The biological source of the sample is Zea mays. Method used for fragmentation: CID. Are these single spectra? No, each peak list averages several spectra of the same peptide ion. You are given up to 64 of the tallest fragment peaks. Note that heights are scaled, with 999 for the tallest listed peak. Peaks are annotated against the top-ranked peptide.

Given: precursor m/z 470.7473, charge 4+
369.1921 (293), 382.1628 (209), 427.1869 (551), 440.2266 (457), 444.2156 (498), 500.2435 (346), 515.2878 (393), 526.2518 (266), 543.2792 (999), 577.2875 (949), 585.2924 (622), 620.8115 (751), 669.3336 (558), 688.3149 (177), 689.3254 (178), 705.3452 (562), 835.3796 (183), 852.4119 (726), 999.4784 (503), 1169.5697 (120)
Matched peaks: 543.2792 -> b5 | 577.2875 -> y5 | 620.8115 -> y11^2 | 852.4119 -> y7 | 585.2924 -> y10^2 | 705.3452 -> y6 | 669.3336 -> y12^2 | 427.1869 -> b4-17 | 999.4784 -> y8 | 444.2156 -> b4 | 440.2266 -> y4 | 515.2878 -> a5 | 500.2435 -> y8^2 | 369.1921 -> y3 | 526.2518 -> b5-17 | 835.3796 -> y7-17 | 688.3149 -> y6-17 | 1169.5697 -> y10
Best candidate: KNSNVPAGLFFQHAGHR, probability 99%
Modifications: none | Formula: C84H126N28O22 | Stretches of unproven order: K1-N4, G8-L9, G15-R17